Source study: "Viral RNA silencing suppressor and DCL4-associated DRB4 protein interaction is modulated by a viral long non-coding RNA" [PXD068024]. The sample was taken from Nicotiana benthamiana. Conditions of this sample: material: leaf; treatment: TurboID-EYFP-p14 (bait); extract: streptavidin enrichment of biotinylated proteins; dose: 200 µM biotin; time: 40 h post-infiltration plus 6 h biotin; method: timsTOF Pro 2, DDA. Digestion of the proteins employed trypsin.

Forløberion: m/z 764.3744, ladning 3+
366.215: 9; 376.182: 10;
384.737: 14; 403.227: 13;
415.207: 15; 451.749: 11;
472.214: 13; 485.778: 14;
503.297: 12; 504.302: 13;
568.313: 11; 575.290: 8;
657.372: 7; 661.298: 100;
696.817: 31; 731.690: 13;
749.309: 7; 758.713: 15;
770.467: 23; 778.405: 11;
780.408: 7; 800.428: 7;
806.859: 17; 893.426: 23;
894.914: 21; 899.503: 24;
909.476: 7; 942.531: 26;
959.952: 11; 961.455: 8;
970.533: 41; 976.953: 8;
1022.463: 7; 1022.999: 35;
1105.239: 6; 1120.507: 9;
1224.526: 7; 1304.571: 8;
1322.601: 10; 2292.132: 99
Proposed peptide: VFKQPGIEAPSDEDDFIEVR, 99%
Formula: C102H155N25O35
Monoisotopic mass: 2290.1117 Da
Mass error: -4.5 ppm
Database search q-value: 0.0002
Precursor neutral mass: 2290.101 Da
Marked peaks: 403.227 y3, 485.778 b9 2+, 503.297 b4, 657.372 b6, 661.298 y11 2+, 696.817 y12 2+, 758.713 precursor-NH3 3+, 770.467 b7, 778.405 y6, 893.426 y7, 894.914 y16 2+, 899.503 b8, 970.533 b9, 1022.463 y8, 1022.999 y18 2+, 1224.526 y10, 1304.571 y11-NH3